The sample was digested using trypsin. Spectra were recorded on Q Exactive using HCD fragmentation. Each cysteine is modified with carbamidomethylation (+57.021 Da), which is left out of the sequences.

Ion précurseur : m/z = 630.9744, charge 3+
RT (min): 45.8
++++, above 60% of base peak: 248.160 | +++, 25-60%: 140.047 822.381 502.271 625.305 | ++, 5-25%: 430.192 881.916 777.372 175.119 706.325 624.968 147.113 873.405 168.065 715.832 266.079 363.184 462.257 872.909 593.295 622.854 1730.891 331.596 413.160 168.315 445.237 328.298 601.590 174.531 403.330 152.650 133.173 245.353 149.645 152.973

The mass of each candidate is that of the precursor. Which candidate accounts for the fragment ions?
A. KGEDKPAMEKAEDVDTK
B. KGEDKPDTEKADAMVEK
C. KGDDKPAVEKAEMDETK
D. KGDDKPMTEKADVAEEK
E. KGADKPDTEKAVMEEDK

Option A.

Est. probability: 0.99
Matched peaks: {"y1+ +K": 147.113, "y2+ +T": 248.160, "y3+ +D": 363.184, "y4+ +V": 462.257, "y6+ +ED": 706.325, "y7+ +A": 777.372, "y16++": 881.916, "b4+": 430.192, "b11++": 593.295, "b15++": 822.381, "b16++ +T": 872.909, "y4-NH3+": 445.237, "y16-NH3++": 873.405, "b4-NH3+": 413.160, "prec-H2O+++": 624.968, "prec-NH3+++": 625.305}